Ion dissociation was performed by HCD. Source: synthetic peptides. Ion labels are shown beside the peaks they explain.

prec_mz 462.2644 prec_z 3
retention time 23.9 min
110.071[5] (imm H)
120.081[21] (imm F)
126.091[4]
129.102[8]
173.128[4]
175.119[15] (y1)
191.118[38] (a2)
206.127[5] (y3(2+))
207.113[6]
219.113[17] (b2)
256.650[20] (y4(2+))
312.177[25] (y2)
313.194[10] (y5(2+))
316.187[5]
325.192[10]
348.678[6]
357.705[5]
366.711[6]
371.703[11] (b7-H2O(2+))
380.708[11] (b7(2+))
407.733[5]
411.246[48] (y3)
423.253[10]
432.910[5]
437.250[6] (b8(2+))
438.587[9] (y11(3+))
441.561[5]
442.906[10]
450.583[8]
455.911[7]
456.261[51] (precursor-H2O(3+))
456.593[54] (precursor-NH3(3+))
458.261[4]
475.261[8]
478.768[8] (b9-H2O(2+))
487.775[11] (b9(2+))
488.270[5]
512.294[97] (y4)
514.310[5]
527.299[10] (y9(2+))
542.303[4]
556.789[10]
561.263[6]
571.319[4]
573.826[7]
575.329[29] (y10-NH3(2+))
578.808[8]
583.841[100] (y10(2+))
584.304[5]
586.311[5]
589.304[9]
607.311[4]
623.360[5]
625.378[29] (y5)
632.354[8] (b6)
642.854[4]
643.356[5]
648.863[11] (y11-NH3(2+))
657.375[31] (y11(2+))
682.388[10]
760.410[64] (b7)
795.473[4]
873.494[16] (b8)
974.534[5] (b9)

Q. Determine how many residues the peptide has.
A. 12 residues long.

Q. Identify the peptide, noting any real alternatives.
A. AFIRGSQLTVHR, almost certain, 99%
Probable second peptide in the scan: VLRPESLNNSVR (3+), giving y4 475.26, y5 589.30, b6 682.39, b7 795.47